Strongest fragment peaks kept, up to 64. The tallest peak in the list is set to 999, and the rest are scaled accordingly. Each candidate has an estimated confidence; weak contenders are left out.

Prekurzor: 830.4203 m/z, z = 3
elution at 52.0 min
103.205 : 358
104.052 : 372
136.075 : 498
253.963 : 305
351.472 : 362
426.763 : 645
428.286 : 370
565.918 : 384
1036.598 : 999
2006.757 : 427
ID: GVQMMLDAVVDYMPSPLDVPAIK (60%); alternatively anything else (40%)
Measured neutral mass: 2488.239 Da
Peak assignments: y10 at 1036.60 | y8++ at 426.76 | immonium Y at 136.08 | immonium M at 104.05 | y4 at 428.29

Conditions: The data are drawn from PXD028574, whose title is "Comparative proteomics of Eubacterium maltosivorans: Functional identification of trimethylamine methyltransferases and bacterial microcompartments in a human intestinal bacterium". Sample organism: Eubacterium maltosivorans. Sample conditions: material: cells; medium: basal medium with 2.5 g/L peptone and 2.5 g/L yeast extract; time: late exponential phase. Protein digestion was performed with trypsin. Instrument = Orbitrap Exploris 480; fragmentation = HCD.